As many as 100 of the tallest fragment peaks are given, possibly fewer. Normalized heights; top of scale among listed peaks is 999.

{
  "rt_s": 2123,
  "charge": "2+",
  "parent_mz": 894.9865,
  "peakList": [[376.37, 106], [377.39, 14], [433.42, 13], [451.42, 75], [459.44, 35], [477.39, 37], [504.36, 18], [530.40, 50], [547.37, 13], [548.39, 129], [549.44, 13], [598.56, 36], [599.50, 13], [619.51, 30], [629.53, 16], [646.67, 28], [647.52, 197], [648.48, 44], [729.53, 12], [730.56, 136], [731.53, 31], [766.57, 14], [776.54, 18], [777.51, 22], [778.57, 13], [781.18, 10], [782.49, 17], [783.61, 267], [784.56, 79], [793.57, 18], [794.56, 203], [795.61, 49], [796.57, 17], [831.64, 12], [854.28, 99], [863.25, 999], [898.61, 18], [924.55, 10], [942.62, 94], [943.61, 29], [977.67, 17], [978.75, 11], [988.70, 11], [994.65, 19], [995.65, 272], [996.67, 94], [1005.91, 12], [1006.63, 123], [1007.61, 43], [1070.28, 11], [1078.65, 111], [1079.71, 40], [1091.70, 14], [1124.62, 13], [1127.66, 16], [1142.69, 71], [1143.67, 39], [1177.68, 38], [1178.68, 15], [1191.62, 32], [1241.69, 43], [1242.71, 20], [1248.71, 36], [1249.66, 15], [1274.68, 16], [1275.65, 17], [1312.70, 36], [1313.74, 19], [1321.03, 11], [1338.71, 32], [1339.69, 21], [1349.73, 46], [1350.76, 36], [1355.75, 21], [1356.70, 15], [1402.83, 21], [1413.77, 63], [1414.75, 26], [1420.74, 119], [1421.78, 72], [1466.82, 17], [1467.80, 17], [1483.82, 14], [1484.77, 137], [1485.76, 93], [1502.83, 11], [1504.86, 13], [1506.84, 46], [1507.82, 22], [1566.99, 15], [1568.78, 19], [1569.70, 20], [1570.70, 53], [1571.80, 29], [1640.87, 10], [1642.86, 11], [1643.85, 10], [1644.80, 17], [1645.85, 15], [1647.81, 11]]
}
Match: [+304.2054]-ATAVM[+15.9949]PDGQFK[+304.2054] (0.99)
PTMs: an iTRAQ 8-plex tag on the N-terminus, oxidation on M5 and an iTRAQ 8-plex tag on K11 | Calculated mass: 1787.9701 Da | Precursor error: -6.5 ppm | Intensity explained: 44% | Bonds covered: 8 of 10 | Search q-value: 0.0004 | Order taken from the database: P6-D7, G8-Q9
Peaks accounted for:
  376.37 b1
  377.39 b1 isotope
  451.42 y1
  459.44 b2-H2O
  477.39 b2
  530.40 b3-H2O
  548.39 b3
  549.44 b3 isotope
  598.56 y2
  599.50 y2 isotope
  619.51 a4
  647.52 b4
  648.48 b4 isotope
  777.51 b5-NH3
  778.57 b5-NH3 isotope
  783.61 y4
  784.56 y4 isotope
  794.56 b5
  795.61 b5 isotope
  995.65 y6
  996.67 y6 isotope
  1006.63 b7
  1007.61 b7 isotope
  1142.69 y7
  1143.67 y7 isotope
  1191.62 b9
  1241.69 y8
  1242.71 y8 isotope
  1312.70 y9
  1313.74 y9 isotope
  1338.71 b10
  1339.69 b10 isotope
  1413.77 y10
  1414.75 y10 isotope

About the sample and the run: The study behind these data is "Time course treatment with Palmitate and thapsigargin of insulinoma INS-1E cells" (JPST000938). Sample organism: Rattus rattus. Experimental condition: material: INS-1E insulinoma cells; strain: INS-1E. enzyme=trypsin. Recorded with CID fragmentation (instrument: LTQ Orbitrap Velos). MS2 resolution: low (0.5 m/z tolerance).